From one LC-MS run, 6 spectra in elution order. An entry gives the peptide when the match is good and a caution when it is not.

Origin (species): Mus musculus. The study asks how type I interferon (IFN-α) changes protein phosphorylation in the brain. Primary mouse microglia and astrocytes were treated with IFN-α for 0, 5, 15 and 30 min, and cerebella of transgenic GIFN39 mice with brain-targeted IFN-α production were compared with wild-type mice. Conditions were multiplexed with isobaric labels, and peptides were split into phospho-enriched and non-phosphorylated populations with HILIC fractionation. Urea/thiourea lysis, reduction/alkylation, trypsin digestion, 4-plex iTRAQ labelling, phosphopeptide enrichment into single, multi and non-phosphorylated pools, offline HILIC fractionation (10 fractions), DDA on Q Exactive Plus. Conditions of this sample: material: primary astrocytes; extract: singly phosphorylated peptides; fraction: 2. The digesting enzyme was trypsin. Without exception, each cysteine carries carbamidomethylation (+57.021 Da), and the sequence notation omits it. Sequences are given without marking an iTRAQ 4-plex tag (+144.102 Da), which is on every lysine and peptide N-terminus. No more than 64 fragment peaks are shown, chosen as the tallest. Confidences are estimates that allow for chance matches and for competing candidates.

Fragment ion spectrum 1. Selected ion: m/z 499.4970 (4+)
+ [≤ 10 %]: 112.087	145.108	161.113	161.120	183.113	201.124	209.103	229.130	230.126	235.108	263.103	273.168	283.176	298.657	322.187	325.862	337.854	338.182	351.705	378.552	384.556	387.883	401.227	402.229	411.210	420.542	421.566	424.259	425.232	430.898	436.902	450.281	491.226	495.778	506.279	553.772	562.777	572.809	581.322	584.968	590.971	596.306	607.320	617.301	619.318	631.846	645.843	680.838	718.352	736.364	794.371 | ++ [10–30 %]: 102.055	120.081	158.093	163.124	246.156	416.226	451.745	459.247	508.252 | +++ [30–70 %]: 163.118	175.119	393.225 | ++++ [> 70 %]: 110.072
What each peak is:
102.06,immonium E
110.07,immonium H
112.09,immonium R-NH3
120.08,immonium F
145.11,intact tag
158.09,y1-NH3
175.12,y1
229.13,y2-NH3
235.11,int. DF-CO
246.16,y2
263.10,int. DF
393.23,y3
420.54,b9(3+)
424.26,b6-H3PO4(2+)
491.23,y4-NH3
508.25,y4
581.32,b9-H3PO4(2+)
607.32,y5
645.84,b10-H3PO4(2+)
718.35,y6-H2O
736.36,y6
Ranked matches:
  HALRRS(+79.97)QGEEVDFAR, 0.99
Modifications: phosphorylation on S6
Calculated mass: 1993.9605 Da
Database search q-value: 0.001
Protein match: N(G),N(G)-dimethylarginine dimethylaminohydrolase 1 (Ddah1, Q9CWS0)
Residues: 28-42

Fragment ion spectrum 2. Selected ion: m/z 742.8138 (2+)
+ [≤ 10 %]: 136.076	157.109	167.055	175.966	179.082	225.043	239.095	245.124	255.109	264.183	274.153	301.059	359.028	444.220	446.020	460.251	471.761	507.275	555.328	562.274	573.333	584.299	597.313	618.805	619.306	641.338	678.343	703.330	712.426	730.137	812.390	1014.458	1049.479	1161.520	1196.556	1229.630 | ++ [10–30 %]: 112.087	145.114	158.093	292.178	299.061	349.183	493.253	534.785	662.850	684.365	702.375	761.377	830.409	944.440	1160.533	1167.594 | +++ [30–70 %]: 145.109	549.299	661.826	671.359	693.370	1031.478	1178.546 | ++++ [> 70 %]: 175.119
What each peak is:
112.09,immonium R-NH3
145.11,intact tag
157.11,y1-H2O
158.09,y1-NH3
175.12,y1
245.12,y2-NH3
264.18,a1
292.18,b1
349.18,y3
493.25,b3
549.30,y5
562.27,b4-H3PO4
678.34,y6
761.38,y7-CH4SO
Ranked matches:
  FSNS(+79.97)M(+15.99)ESLSSR, 0.95
Modifications: phosphorylation on S4 and oxidation on M5
Calculated mass: 1483.6136 Da
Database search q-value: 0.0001
Protein match: Inactive tyrosine-protein kinase PEAK1 (Peak1, Q69Z38)
Residues: 1236-1246

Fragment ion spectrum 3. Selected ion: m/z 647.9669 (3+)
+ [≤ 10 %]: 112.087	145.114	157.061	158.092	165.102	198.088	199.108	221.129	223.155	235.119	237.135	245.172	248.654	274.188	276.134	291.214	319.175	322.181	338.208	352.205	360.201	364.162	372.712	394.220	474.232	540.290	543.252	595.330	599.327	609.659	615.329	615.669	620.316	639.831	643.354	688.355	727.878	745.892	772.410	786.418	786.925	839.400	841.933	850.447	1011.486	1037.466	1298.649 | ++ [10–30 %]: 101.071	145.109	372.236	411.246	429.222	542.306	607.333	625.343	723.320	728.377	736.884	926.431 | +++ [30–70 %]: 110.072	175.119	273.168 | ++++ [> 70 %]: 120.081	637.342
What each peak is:
101.07,immonium Q
110.07,immonium H
112.09,immonium R-NH3
120.08,immonium F
145.11,intact tag
158.09,y1-NH3
175.12,y1
237.14,int. HV
245.17,a1
273.17,b1
274.19,y2
276.13,int. FQ
319.18,y5(2+)
360.20,b2
364.16,int. PEH
394.22,y3-NH3
411.25,y3
429.22,b3-H3PO4
540.29,y4
542.31,b4-H3PO4
620.32,y5-NH3
637.34,y5
643.35,b5-H3PO4
723.32,b5-H2O
839.40,y7
926.43,y8
1037.47,y9-NH3
Ranked matches:
  QSS(+79.97)LTFQSSDPEHVR, 0.95
Modifications: phosphorylation on S3
Calculated mass: 1940.8751 Da
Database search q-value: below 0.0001
Protein match: Cordon-bleu protein-like 1 (Cobll1, Q3UMF0)
Residues: 1213-1227

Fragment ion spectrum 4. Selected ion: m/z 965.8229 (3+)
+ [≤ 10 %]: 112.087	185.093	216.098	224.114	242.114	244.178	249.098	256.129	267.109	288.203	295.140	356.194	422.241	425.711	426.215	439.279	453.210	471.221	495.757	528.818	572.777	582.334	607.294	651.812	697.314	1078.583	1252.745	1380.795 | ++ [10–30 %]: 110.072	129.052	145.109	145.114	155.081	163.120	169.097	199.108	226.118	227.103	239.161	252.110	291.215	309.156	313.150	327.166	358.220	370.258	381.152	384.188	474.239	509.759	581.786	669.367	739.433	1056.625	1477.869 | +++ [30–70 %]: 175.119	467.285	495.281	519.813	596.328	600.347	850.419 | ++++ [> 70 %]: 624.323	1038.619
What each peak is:
110.07,immonium H
112.09,immonium R-NH3
145.11,intact tag
155.08,int. PG
169.10,int. PA
175.12,y1
185.09,int. SP
199.11,int. EP-CO
216.10,int. SQ
224.11,int. NH-CO
226.12,int. PGA
227.10,int. EP
242.11,int. SPG
244.18,b1
249.10,int. HE-H2O
252.11,int. NH
256.13,int. PAS
267.11,int. HE
288.20,y2
295.14,int. PSQ-H2O
313.15,int. PSQ
327.17,int. PGAT
358.22,b2
370.26,int. PK
381.15,int. NHE
384.19,int. PASGA
425.71,b6(2+)
467.29,a3
471.22,int. PASGAS
474.24,b7(2+)
495.28,b3
509.76,b8(2+)
519.81,y8-H3PO4(2+)
572.78,b10-H2O(2+)
581.79,b10(2+)
582.33,y5-H2O
596.33,a4
600.35,y5
607.29,b4-NH3
624.32,b4
651.81,b12-H2O(2+)
669.37,y6-H3PO4
739.43,y13-H3PO4(2+)
850.42,b6
1038.62,y8-H3PO4
1252.75,y10-H3PO4
1477.87,y13-H3PO4
Ranked matches:
  VNHEPEPASGASPGATIPKS(+79.97)PSQLR, 0.98
Modifications: phosphorylation on S20
Calculated mass: 2894.4531 Da
Protein match: Myc box-dependent-interacting protein 1 (Bin1, O08539)
Residues: 313-337

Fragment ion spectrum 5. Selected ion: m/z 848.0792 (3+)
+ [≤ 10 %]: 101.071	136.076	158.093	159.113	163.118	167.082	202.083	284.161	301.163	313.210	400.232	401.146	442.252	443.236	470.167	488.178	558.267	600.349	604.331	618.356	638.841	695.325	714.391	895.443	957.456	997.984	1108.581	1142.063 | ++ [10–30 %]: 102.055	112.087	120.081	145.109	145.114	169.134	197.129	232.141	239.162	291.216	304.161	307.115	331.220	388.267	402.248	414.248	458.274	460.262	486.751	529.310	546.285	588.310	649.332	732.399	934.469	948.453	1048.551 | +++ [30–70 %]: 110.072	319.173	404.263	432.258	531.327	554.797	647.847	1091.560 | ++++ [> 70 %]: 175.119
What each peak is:
102.06,immonium E
110.07,immonium H
112.09,immonium R-NH3
120.08,immonium F
145.11,intact tag
158.09,y1-NH3
169.13,int. VP-CO
175.12,y1
197.13,int. VP
202.08,int. SN
232.14,b1
284.16,int. SVP
301.16,b2-H2O
313.21,y2-H2O
319.17,b2
331.22,y2
404.26,a3
414.25,b3-H2O
432.26,b3
442.25,y3-H2O
443.24,y3-NH3
460.26,y3
531.33,b4
546.29,y9-NH3(2+)
554.80,y9(2+)
558.27,y4-NH3
600.35,b5-H2O
604.33,y10(2+)
618.36,b5
638.84,y11-H2O(2+)
647.85,y11(2+)
649.33,int. PVSLHD
695.33,y5-NH3
714.39,b6-H2O
732.40,b6
895.44,y7-NH3
957.46,y17-H3PO4(2+)
1091.56,y9-NH3
1108.58,y9
Ranked matches:
  SSIVSNS(+79.97)SFDSVPVSLHDERR, 0.45
  SSIVSNSS(+79.97)FDSVPVSLHDERR, 0.35
  SSIVSNSSFDS(+79.97)VPVSLHDERR, 0.10
Protein match: Rap guanine nucleotide exchange factor 2 (Rapgef2, Q8CHG7)
Residues: 1151-1171

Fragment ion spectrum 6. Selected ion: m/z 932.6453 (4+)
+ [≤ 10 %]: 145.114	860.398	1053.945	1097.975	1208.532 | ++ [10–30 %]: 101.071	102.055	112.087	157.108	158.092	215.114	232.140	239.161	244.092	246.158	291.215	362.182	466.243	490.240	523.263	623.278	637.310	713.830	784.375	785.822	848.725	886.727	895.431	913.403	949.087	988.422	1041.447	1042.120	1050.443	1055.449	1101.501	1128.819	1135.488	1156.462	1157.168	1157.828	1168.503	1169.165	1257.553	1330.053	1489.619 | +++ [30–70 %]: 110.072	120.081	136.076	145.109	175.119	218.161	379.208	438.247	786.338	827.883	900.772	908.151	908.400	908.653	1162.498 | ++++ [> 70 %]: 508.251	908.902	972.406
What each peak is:
102.06,immonium E
112.09,immonium R-NH3
120.08,immonium F
136.08,immonium Y
145.11,intact tag
157.11,y1-H2O
158.09,y1-NH3
175.12,y1
215.11,y2-NH3
218.16,a1
232.14,y2
244.09,int. NE
246.16,b1
362.18,y3-NH3
379.21,y3
438.25,a3
466.24,b3
490.24,y4-H2O
508.25,y4
523.26,b4
623.28,y5
637.31,b6
713.83,b12(2+)
784.38,b7
785.82,y13-H3PO4(2+)
786.34,y6
827.88,b14(2+)
908.15,prec-H3PO4(4+)
908.40,prec-H3PO4(4+) 13C
908.65,prec-H3PO4(4+) 13C2
908.90,prec-H3PO4(4+) 13C3
972.41,y8
988.42,y16-H3PO4(2+)
1156.46,y10-H3PO4
Ranked matches:
  TGYGGGFNERENVEYIEREES(+79.97)DGEYDEFGR, 0.99
Modifications: phosphorylation on S21
Calculated mass: 3726.5506 Da
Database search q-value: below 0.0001
Protein match: Zinc finger Ran-binding domain-containing protein 2 (Zranb2, Q9R020)
Residues: 100-129